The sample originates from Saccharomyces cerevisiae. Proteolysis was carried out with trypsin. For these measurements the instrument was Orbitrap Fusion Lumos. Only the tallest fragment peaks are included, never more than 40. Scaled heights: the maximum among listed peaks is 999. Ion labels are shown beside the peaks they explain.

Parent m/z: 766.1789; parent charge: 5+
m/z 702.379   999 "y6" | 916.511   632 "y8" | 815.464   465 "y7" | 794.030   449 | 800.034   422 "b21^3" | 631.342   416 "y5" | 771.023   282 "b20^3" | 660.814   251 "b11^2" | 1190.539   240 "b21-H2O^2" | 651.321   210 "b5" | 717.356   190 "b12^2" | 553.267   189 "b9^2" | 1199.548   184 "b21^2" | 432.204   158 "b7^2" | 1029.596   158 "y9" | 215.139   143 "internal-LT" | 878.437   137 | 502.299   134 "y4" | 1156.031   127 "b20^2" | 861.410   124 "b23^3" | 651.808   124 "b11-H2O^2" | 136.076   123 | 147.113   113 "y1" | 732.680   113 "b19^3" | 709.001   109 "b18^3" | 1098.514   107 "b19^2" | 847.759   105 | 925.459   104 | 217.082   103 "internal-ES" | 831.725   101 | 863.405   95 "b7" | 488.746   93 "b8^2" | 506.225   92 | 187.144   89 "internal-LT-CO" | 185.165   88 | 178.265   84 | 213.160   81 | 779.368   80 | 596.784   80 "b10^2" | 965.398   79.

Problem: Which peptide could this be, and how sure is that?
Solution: LRDHEPDLESQISKAEM[Oxidation]EADSLASELTLAEQQVK
Probability: 99%

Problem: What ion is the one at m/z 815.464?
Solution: The signal at m/z 815.464 corresponds to y7, namely the last 7 residues (LAEQQVK), charge 1+.

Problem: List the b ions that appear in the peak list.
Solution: b5, b7, b8, b9, b10, b11, b12, b18, b19, b20, b21 and b23.

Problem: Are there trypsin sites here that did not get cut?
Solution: Missed cleavage count: 2; located after R2 and K14.